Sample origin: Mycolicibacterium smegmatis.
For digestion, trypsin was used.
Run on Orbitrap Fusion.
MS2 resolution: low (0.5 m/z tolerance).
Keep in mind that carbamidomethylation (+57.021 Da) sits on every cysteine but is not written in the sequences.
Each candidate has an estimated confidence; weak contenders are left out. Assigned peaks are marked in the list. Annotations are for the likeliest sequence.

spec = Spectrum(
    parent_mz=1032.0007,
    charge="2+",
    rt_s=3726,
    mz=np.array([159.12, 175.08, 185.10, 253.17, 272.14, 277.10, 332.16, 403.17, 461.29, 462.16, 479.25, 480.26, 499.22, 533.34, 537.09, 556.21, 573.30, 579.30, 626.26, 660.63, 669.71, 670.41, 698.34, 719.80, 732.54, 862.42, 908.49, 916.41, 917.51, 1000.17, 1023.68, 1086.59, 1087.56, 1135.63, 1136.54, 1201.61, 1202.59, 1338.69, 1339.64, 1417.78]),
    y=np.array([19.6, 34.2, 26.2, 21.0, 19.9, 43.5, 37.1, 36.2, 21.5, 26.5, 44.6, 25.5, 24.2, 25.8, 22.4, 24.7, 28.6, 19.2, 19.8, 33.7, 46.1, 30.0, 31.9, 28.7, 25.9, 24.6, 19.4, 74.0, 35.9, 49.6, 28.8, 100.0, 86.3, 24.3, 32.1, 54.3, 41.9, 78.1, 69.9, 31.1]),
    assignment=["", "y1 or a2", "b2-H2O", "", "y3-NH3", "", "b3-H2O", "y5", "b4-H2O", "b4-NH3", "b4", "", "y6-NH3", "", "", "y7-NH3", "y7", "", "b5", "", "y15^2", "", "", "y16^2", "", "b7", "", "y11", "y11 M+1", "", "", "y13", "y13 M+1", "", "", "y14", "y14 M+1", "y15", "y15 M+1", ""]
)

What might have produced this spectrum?
#1 TTFEFVHDGLGAQSGIGGGGR	0.99

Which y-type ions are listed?
y5, y7, y11, y13, y14, y15 and y16.

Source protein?
Histidine--tRNA ligase (hisS, A0QWK7), residues 270 to 290.

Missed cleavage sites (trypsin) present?
The peptide contains none.